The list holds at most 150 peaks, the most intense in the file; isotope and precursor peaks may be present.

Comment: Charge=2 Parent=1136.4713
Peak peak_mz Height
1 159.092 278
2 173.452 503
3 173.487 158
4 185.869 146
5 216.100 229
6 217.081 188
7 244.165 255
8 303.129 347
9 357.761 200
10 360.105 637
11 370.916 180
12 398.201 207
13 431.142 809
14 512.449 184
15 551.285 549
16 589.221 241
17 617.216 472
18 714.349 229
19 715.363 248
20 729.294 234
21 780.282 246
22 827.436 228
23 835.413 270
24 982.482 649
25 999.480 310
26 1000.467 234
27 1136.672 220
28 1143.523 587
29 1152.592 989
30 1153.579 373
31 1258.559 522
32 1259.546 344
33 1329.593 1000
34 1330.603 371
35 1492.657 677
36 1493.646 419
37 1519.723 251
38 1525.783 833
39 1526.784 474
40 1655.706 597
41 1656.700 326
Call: DEDAWYYADGSGDLYAGEFK (99%)
Monoisotopic mass: 2270.9280 Da; Bond coverage: 11 of 19; Protein: Glucan-binding YG repeat protein (ABID13_002364, A0ABV2FXG7); Position in protein: 326-345; Species: Enterocloster citroniae; Peptide ends: one end was not made by the enzyme; Order taken from the database: D1-D3, G10-S11, G12-D13, A16-K20
What each peak is:
ion	m/z
imm W	159.092
a2	217.081
b3	360.105
b4	431.142
y5	551.285
a5	589.221
b5	617.216
y6	714.349
b6	780.282
y7	827.436
y9	999.480
y11	1143.523
y12	1258.559
y13	1329.593
y13 isotope	1330.603
y14	1492.657
y15	1655.706
y15 isotope	1656.700

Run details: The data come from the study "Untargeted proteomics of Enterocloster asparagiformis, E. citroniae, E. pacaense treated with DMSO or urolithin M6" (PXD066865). Sample conditions: material: cell lysate; treatment: vehicle (DMSO); time: 4 h. Digestion was done with trypsin. MS instrument: Orbitrap Fusion.